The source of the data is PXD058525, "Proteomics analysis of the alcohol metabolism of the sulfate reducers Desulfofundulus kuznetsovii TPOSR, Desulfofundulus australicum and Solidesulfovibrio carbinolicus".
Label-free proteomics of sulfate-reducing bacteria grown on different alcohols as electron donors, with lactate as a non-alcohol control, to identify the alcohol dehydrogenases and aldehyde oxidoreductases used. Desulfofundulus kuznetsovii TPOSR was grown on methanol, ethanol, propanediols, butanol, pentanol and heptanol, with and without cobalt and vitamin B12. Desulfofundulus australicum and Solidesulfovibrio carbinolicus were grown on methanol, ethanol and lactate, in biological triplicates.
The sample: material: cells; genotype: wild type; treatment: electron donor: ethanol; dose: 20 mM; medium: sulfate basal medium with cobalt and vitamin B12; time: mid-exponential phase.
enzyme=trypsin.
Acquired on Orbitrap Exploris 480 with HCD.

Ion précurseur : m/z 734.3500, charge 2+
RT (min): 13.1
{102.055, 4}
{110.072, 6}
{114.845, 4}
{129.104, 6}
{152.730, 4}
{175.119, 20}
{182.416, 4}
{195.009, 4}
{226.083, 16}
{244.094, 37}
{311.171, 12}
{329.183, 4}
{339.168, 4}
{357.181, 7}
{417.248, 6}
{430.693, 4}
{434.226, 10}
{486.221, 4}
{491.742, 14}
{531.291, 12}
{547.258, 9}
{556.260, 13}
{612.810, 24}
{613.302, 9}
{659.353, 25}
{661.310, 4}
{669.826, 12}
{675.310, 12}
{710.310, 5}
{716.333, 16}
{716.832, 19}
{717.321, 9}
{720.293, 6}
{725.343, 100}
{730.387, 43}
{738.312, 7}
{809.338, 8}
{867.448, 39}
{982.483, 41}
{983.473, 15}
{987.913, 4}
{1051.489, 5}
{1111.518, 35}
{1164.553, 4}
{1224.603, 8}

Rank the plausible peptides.
ENIEDHAQNLER
Confidence: 99%

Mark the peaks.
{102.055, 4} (a(1))
{110.072, 6} (imm(H))
{114.845, 4} (unassigned)
{129.104, 6} (unassigned)
{152.730, 4} (unassigned)
{175.119, 20} (y(1))
{182.416, 4} (unassigned)
{195.009, 4} (unassigned)
{226.083, 16} (b(2)-H2O)
{244.094, 37} (b(2))
{311.171, 12} (unassigned)
{329.183, 4} (a(3))
{339.168, 4} (b(3)-H2O)
{357.181, 7} (b(3))
{417.248, 6} (y(3))
{430.693, 4} (unassigned)
{434.226, 10} (y(7)++)
{486.221, 4} (b(4))
{491.742, 14} (y(8)++)
{531.291, 12} (y(4))
{547.258, 9} (y(9)-H2O++)
{556.260, 13} (y(9)++)
{612.810, 24} (y(10)++)
{613.302, 9} (unassigned)
{659.353, 25} (y(5))
{661.310, 4} (y(11)-NH3++)
{669.826, 12} (y(11)++)
{675.310, 12} (unassigned)
{710.310, 5} (a(6))
{716.333, 16} (unassigned)
{716.832, 19} (unassigned)
{717.321, 9} (unassigned)
{720.293, 6} (b(6)-H2O)
{725.343, 100} (p-H2O++)
{730.387, 43} (y(6))
{738.312, 7} (b(6))
{809.338, 8} (b(7))
{867.448, 39} (y(7))
{982.483, 41} (y(8))
{983.473, 15} (unassigned)
{987.913, 4} (unassigned)
{1051.489, 5} (unassigned)
{1111.518, 35} (y(9))
{1164.553, 4} (unassigned)
{1224.603, 8} (y(10))

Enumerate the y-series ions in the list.
y1, y3, y4, y5, y6, y7, y8, y9, y10 and y11.